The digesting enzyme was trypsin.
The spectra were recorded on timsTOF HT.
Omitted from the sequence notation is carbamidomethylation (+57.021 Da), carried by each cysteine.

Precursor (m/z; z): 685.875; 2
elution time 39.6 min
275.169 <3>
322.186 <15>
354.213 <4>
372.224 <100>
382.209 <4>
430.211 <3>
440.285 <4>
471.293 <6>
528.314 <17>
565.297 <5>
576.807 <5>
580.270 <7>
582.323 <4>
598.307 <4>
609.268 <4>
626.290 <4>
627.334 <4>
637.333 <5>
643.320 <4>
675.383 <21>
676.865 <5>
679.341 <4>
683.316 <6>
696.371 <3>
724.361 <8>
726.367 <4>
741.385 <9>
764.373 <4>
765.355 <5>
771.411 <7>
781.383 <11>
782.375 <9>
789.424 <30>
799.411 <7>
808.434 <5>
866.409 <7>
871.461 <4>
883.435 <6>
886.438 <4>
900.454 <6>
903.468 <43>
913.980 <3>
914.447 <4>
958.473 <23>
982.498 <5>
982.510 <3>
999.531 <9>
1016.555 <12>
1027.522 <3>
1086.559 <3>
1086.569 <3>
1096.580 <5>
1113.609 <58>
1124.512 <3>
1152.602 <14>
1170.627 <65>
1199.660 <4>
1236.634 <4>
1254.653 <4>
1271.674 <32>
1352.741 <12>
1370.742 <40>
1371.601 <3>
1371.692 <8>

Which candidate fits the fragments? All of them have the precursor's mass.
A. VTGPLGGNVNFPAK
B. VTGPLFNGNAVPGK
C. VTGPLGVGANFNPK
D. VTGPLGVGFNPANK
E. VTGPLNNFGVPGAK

Candidate E: VTGPLNNFGVPGAK. b and y ions with a match: 9 for A, 7 for B, 5 for C, 5 for D and 16 for E.

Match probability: 99%
Ion assignments: y3 (275.169) | y4 (372.224) | y5 (471.293) | y6 (528.314) | y7 (675.383) | y8 (789.424) | y9 (903.468) | y10 (1016.555) | y11 (1113.609) | y12 (1170.627) | y13 (1271.674) | b6 (582.323) | b7 (696.371) | b9 (900.454) | b10 (999.531) | b11 (1096.580) | y4-H2O (354.213) | y9-NH3 (886.438) | y13-NH3 (1254.653) | y13-H2O(2+) (627.334) | b6-NH3 (565.297) | b7-NH3 (679.341) | b9-NH3 (883.435) | b10-NH3 (982.498) | precursor-H2O(2+) (676.865) | precursor (1370.742) | int. GPLN (382.209) | int. PLNNFG (643.320)